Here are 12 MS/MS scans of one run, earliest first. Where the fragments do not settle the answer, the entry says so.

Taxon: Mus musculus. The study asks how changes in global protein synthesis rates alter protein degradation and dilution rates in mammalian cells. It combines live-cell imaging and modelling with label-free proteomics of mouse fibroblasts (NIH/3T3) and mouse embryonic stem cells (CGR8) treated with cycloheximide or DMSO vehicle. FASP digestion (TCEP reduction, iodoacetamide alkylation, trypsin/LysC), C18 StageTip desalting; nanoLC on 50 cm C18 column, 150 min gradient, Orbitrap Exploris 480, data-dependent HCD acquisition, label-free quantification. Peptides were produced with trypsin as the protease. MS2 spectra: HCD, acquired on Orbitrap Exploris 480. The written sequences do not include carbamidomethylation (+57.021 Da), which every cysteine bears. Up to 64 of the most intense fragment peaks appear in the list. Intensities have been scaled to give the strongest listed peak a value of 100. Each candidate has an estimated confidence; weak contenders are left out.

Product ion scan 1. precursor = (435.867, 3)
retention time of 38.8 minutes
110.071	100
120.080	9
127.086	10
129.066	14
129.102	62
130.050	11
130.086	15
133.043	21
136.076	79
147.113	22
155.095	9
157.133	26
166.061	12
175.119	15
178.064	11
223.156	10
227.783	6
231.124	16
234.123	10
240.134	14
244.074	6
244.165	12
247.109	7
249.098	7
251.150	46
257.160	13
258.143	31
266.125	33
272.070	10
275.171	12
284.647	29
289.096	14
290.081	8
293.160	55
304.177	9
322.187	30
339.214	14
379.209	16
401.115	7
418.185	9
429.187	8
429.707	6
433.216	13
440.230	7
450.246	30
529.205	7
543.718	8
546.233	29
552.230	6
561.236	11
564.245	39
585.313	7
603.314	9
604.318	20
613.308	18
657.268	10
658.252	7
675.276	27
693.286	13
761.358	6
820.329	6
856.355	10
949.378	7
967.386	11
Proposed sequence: ALHQYEECQK
Chance of being right: 99%
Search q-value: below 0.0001
Measured neutral mass: 1304.579 Da
Residues whose order the peaks leave open: A1-L2, E7-C8
Annotation:
- 147.113: y1 +K
- 275.171: y2 +Q
- 564.245: y4 +EC
- 693.286: y5 +E
- 856.355: y6 +Y
- 561.236: y8^2 +HQ
- 322.187: b3 +ALH
- 450.246: b4 +Q
- 613.308: b5 +Y
- 129.102: y1-H2O
- 130.086: y1-NH3
- 257.160: y2-H2O
- 258.143: y2-NH3
- 546.233: y4-H2O
- 675.276: y5-H2O
- 967.386: y7-NH3
- 552.230: y8-H2O^2
- 304.177: b3-H2O
- 433.216: b4-NH3
- 157.133: a2
- 585.313: a5
- 223.156: internal-LH-CO
- 251.150: internal-LH
- 266.125: internal-HQ
- 272.070: internal-EC-H2O
- 289.096: internal-CQ
- 290.081: internal-EC
- 379.209: internal-LHQ
- 429.187: internal-HQY
- 110.071: immonium H
- 133.043: immonium C(cam)
- 136.076: immonium Y

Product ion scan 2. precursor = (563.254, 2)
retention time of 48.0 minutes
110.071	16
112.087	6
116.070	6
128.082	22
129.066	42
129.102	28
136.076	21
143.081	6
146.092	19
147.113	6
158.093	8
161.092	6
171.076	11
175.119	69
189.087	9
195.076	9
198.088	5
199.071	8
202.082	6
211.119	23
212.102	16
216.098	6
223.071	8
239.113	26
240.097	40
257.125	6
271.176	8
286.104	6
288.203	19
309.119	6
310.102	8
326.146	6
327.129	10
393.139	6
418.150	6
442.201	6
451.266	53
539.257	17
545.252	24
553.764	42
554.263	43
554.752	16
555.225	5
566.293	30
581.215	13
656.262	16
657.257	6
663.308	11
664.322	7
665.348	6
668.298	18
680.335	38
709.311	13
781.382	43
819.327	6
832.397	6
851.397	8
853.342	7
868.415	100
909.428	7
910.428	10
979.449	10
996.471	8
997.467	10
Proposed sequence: DTSLKDCMR
Chance of being right: 90%
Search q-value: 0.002
Measured neutral mass: 1124.493 Da
Residues whose order the peaks leave open: D1-T2, S3-L4, D6-M8
Annotation:
- 175.119: y1 +R
- 581.215: y4 +DCM
- 709.311: y5 +K
- 909.428: y7 +SL
- 158.093: y1-NH3
- 199.071: b2-H2O
- 286.104: b3-H2O
- 189.087: a2
- 554.752: p-NH3^2
- 112.087: immonium R-NH3

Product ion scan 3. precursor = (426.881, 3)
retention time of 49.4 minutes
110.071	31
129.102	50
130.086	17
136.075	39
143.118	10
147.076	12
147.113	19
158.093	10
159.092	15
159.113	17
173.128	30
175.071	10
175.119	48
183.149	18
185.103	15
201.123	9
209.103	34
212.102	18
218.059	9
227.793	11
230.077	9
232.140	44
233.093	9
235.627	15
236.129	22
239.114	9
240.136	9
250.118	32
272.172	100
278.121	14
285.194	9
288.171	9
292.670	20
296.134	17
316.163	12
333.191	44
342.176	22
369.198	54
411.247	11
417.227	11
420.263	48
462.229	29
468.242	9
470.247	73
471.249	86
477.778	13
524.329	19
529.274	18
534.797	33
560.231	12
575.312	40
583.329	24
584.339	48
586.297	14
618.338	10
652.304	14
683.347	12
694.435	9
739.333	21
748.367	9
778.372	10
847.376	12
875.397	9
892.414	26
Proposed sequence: VSSINDKSDWK
Chance of being right: 90%
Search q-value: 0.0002
Measured neutral mass: 1277.621 Da
Residues whose order the peaks leave open: V1-I4, D6-D9
Annotation:
- 147.113: y1 +K
- 333.191: y2 +W
- 778.372: y6
- 892.414: y7 +N
- 129.102: y1-H2O
- 130.086: y1-NH3
- 316.163: y2-NH3
- 875.397: y7-NH3
- 159.113: a2
- 159.092: immonium W

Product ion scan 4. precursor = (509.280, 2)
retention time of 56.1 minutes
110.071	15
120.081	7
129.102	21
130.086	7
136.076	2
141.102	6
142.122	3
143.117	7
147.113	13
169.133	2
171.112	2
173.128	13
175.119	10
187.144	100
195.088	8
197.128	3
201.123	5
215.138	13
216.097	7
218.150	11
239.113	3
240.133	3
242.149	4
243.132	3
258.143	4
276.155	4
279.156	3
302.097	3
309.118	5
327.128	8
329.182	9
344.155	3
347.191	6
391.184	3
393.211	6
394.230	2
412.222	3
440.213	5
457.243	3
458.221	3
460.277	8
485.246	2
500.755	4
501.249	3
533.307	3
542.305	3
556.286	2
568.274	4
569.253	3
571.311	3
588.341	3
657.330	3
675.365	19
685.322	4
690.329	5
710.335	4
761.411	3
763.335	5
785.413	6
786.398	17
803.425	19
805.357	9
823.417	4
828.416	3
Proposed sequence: TLQSQLEAK
Chance of being right: 99%
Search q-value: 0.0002
Measured neutral mass: 1016.545 Da
Residues whose order the peaks leave open: T1-L2, S4-Q5
Annotation:
- 147.113: y1 +K
- 218.150: y2 +A
- 347.191: y3 +E
- 460.277: y4 +L
- 675.365: y6 +SQ
- 803.425: y7 +Q
- 215.138: b2 +TL
- 129.102: y1-H2O
- 130.086: y1-NH3
- 201.123: y2-NH3
- 329.182: y3-H2O
- 571.311: y5-NH3
- 785.413: y7-H2O
- 786.398: y7-NH3
- 393.211: y7-H2O^2
- 197.128: b2-H2O
- 412.222: b4-H2O
- 187.144: a2
- 216.097: internal-QS
- 242.149: internal-LQ
- 243.132: internal-LE
- 344.155: internal-QSQ
- 457.243: internal-LQSQ
- 458.221: internal-SQLE

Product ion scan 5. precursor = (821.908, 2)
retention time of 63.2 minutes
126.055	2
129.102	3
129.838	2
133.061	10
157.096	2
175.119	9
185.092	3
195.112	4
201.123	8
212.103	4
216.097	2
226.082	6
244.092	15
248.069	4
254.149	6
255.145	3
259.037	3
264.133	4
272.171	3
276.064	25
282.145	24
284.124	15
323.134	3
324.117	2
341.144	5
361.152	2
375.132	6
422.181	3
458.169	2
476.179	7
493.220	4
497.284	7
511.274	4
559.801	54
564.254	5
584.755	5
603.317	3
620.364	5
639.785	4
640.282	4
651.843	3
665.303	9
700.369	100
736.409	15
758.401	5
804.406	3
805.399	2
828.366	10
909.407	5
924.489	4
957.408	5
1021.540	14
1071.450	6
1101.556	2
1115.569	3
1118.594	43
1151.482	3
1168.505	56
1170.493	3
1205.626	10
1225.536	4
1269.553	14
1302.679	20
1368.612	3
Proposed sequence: ENPPSPPTSPAAPQPR
Chance of being right: 99%
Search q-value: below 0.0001
Measured neutral mass: 1641.801 Da
Residues whose order the peaks leave open: E1-N2, T8-S9, P10-A12, P13-Q14
Annotation:
- 175.119: y1 +R
- 272.171: y2 +P
- 497.284: y4 +PQ
- 736.409: y7 +PAA
- 924.489: y9 +TS
- 1021.540: y10 +P
- 511.274: y10^2
- 1118.594: y11 +P
- 559.801: y11^2
- 1205.626: y12 +S
- 603.317: y12^2
- 1302.679: y13 +P
- 651.843: y13^2
- 700.369: y14^2 +P
- 244.092: b2 +EN
- 341.144: b3 +P
- 255.145: y2-NH3
- 226.082: b2-H2O
- 323.134: b3-H2O
- 324.117: b3-NH3
- 216.097: a2
- 157.096: internal-PS-CO
- 185.092: internal-PS
- 195.112: internal-PP
- 212.103: internal-NP
- 264.133: internal-PPS-H2O
- 282.145: internal-PPS
Likely co-fragmented peptide: DCVTPNEYTAACSR, charge 2, m/z 822.34; its peaks: b2 276.064, b3 375.132, y3 422.181, b4 476.179, y4 493.220, y5 564.254, y6 665.303, y7 828.366, y8 957.408, y9 1071.450, y10 1168.505, y11 1269.553, y12 1368.612

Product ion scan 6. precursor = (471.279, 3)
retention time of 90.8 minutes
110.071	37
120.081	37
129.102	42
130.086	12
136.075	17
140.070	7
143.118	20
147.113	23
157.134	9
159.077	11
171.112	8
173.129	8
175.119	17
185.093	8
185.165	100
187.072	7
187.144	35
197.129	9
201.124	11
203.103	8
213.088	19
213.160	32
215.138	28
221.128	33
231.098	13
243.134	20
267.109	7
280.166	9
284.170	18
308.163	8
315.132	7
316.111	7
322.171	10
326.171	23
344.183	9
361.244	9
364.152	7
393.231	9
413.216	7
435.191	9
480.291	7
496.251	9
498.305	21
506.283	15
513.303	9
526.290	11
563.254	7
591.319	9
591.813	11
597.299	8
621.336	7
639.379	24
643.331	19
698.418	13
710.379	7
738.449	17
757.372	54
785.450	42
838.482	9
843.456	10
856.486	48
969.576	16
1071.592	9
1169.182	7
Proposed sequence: VLETLASSLHTLK
Chance of being right: 90%
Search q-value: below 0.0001
Measured neutral mass: 1410.815 Da
Residues whose order the peaks leave open: V1-L2, E3-T4, S8-L9, T11-L12
Annotation:
- 147.113: y1 +K
- 361.244: y3 +TL
- 498.305: y4 +H
- 698.418: y6 +SL
- 785.450: y7 +S
- 393.231: y7^2
- 856.486: y8 +A
- 969.576: y9 +L
- 213.160: b2 +VL
- 526.290: b10^2
- 129.102: y1-H2O
- 130.086: y1-NH3
- 480.291: y4-H2O
- 838.482: y8-H2O
- 591.813: y11-NH3^2
- 185.165: a2
- 326.171: internal-LET-H2O
- 344.183: internal-LET
- 110.071: immonium H
Likely co-fragmented peptide: TFDAQIVIIEHK, charge 3, m/z 471.93; its peaks: y2 284.170, b3 364.152, y3 413.216, y5 639.379, y6 738.449

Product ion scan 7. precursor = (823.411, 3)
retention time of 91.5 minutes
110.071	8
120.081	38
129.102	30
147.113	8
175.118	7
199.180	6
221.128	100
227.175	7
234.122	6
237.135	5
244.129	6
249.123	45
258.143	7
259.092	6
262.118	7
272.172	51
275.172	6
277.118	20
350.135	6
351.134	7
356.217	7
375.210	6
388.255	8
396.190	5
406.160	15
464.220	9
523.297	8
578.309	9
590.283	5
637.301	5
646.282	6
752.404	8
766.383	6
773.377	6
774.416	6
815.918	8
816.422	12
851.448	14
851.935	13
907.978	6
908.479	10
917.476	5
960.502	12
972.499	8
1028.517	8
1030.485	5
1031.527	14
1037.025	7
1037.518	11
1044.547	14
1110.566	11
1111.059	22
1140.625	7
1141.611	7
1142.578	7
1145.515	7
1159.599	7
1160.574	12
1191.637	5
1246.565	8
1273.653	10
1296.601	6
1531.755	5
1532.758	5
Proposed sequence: TFFEELAVEDKQAGEEEKLQK
Chance of being right: 99%
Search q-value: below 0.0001
Measured neutral mass: 2467.211 Da
Residues whose order the peaks leave open: T1-F2, E9-K11, G14-K18
Annotation:
- 147.113: y1 +K
- 275.172: y2 +Q
- 388.255: y3 +L
- 960.502: y8
- 1031.527: y9 +A
- 1159.599: y10 +Q
- 1531.755: y13 +EDK
- 766.383: y13^2
- 815.918: y14^2 +V
- 851.448: y15^2 +A
- 907.978: y16^2 +L
- 972.499: y17^2 +E
- 1037.025: y18^2 +E
- 1110.566: y19^2 +F
- 249.123: b2 +TF
- 396.190: b3 +F
- 129.102: y1-H2O
- 258.143: y2-NH3
- 1142.578: y10-NH3
- 1028.517: y18-NH3^2
- 221.128: a2
- 244.129: internal-DK
- 259.092: internal-EE
- 277.118: internal-FE
- 406.160: internal-FEE
- 120.081: immonium F
- 816.422: y14^2 M+1
- 908.479: y16^2 M+1
- 1037.518: y18^2 M+1
- 1111.059: y19^2 M+1
- 1532.758: y13 M+1

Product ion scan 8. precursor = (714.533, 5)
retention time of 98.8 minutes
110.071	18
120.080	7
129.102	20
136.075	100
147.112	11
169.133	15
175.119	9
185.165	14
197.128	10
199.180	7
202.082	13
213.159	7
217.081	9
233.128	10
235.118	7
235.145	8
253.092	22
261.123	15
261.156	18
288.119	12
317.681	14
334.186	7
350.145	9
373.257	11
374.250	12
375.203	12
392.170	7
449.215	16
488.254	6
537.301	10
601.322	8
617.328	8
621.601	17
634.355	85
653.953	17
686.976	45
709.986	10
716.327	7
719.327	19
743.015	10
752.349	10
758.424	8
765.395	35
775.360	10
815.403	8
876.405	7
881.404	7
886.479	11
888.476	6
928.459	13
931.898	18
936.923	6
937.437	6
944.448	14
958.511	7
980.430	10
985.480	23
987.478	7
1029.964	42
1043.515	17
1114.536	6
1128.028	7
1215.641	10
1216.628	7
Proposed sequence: VPHDPVALEEHFRDDDEGPVSNQGYMPYLNK
Chance of being right: 99%
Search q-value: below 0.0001
Measured neutral mass: 3567.629 Da
Residues whose order the peaks leave open: V1-P2, P5-D16, E17-G18, S21-Q23, Y28-L29
Annotation:
- 147.112: y1 +K
- 261.156: y2 +N
- 537.301: y4 +YL
- 634.355: y5 +P
- 317.681: y5^2
- 765.395: y6 +M
- 928.459: y7 +Y
- 985.480: y8 +G
- 197.128: b2 +VP
- 334.186: b3 +H
- 449.215: b4 +D
- 936.923: b16^2
- 1029.964: b18^2 +EG
- 686.976: b18^3
- 719.327: b19^3 +P
- 1128.028: b20^2 +V
- 752.349: b20^3
- 129.102: y1-H2O
- 617.328: y5-NH3
- 169.133: a2
- 202.082: internal-SN
- 233.128: internal-PY-CO
- 235.118: internal-PH
- 253.092: internal-HD
- 261.123: internal-PY
- 350.145: internal-PHD
- 488.254: internal-PYLN
- 110.071: immonium H
- 120.080: immonium F
- 136.075: immonium Y
Likely co-fragmented peptide: SEAVVEYVFSGSR, charge 2, m/z 715.35; its peaks: y1 175.119, b2 217.081, b3 288.119, y7 815.403, y8 944.448, y9 1043.515

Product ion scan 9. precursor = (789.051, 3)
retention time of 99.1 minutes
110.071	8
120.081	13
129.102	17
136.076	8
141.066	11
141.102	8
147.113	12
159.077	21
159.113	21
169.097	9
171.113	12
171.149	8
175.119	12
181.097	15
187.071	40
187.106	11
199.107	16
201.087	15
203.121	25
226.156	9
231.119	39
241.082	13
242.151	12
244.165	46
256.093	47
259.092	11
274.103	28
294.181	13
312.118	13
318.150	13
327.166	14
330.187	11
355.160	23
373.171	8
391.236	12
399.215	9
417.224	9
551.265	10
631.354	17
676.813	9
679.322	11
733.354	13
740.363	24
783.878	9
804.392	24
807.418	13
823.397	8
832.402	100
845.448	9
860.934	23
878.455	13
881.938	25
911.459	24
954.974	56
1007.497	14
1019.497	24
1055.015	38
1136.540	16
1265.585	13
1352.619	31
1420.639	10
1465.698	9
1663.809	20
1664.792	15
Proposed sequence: GESVMVVPTLSEEEAKQCFPK
Chance of being right: 99%
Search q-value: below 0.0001
Measured neutral mass: 2364.131 Da
Residues whose order the peaks leave open: G1-E2, M5-V6
Annotation:
- 147.113: y1 +K
- 244.165: y2 +P
- 391.236: y3 +F
- 551.265: y4 +C
- 679.322: y5 +Q
- 807.418: y6 +K
- 878.455: y7 +A
- 1007.497: y8 +E
- 1136.540: y9 +E
- 1265.585: y10 +E
- 1352.619: y11 +S
- 676.813: y11^2
- 1465.698: y12 +L
- 733.354: y12^2
- 783.878: y13^2 +T
- 1663.809: y14 +P
- 832.402: y14^2
- 881.938: y15^2 +V
- 187.071: b2 +GE
- 274.103: b3 +S
- 373.171: b4 +V
- 129.102: y1-H2O
- 226.156: y2-H2O
- 823.397: y14-H2O^2
- 256.093: b3-H2O
- 355.160: b4-H2O
- 159.077: a2
- 159.113: internal-SV-CO
- 169.097: internal-SV-H2O
- 171.113: internal-PT-CO
- 181.097: internal-PT-H2O
- 187.106: internal-SV
- 199.107: internal-PT
- 201.087: internal-EA
- 241.082: internal-EE-H2O
- 259.092: internal-EE
- 318.150: internal-SVM
- 330.187: internal-VMV
- 120.081: immonium F

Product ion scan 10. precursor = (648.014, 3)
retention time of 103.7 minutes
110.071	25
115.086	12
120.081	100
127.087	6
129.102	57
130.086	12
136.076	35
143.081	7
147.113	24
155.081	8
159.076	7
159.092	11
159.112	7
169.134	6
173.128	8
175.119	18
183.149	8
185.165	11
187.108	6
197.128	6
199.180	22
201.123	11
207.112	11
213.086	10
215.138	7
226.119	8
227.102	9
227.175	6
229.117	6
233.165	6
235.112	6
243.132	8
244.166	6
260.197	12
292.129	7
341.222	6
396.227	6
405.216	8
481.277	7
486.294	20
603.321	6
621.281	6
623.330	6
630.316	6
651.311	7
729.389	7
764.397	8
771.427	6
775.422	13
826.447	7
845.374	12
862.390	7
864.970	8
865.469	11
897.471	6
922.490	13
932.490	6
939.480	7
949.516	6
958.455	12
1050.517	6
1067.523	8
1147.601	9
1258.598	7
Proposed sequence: AAGTLLNGPPQFSTTPEIK
Chance of being right: 90%
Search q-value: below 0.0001
Measured neutral mass: 1941.020 Da
Residues whose order the peaks leave open: G3-P9, P10-Q11, S13-T15, P16-E17
Annotation:
- 147.113: y1 +K
- 260.197: y2 +I
- 486.294: y4 +PE
- 775.422: y7 +STT
- 922.490: y8 +F
- 1147.601: y10 +PQ
- 143.081: b2 +AA
- 129.102: y1-H2O
- 130.086: y1-NH3
- 396.227: b5-H2O
- 115.086: a2
- 120.081: immonium F

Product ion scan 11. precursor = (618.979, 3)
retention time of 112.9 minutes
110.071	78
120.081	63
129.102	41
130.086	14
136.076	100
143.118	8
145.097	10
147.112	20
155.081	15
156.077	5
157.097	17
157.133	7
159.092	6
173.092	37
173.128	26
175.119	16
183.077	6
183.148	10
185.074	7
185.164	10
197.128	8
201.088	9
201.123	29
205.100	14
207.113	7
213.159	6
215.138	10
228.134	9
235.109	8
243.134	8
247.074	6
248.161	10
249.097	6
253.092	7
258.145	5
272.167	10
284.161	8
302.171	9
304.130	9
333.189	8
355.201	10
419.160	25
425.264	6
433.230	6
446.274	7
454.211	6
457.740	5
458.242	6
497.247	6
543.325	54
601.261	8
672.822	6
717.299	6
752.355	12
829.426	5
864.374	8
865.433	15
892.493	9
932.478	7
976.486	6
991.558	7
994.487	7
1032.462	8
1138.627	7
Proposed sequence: TMEAFHFVSYVPITGR
Chance of being right: 90%
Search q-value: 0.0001
Measured neutral mass: 1853.915 Da
Residues whose order the peaks leave open: T1-H6, S9-V11, T14-G15
Annotation:
- 175.119: y1 +R
- 333.189: y3 +TG
- 446.274: y4 +I
- 543.325: y5 +P
- 272.167: y5^2
- 892.493: y8 +SYV
- 991.558: y9 +V
- 1138.627: y10 +F
- 717.299: b6
- 864.374: b7 +F
- 1032.462: b9-H2O
- 205.100: a2
- 173.092: internal-EA-CO
- 183.077: internal-EA-H2O
- 197.128: internal-VP
- 201.088: internal-EA
- 215.138: internal-IT
- 110.071: immonium H
- 120.081: immonium F
- 136.076: immonium Y

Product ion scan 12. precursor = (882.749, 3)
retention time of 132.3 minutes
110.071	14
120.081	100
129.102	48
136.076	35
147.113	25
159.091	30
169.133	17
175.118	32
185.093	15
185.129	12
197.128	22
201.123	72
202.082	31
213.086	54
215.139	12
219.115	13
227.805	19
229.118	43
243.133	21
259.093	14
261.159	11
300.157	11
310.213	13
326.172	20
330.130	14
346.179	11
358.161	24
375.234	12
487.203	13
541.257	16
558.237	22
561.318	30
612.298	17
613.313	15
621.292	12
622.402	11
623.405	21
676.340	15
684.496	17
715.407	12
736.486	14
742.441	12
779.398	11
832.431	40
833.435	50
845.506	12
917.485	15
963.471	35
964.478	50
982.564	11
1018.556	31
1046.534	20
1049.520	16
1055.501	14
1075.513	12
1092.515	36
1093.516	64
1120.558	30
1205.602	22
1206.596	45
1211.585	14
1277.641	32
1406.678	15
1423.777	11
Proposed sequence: VFQTYDPEDNGFIADSLLEDVMK
Chance of being right: 60%
Measured neutral mass: 2645.225 Da
Annotation:
- 147.113: y1 +K
- 621.292: y5
- 1049.520: y9
- 1120.558: y10 +A
- 129.102: y1-H2O
- 120.081: immonium F
- 136.076: immonium Y
Likely co-fragmented peptide: DLEEALEMGVDWSLR, charge 2, m/z 881.92; its peaks: y1 175.118, b2 229.118, b3 358.161, y3 375.234, b4 487.203, b5 558.237, y4 561.318, y5 676.340, y7 832.431, y8 963.471, y9 1092.515, y10 1205.602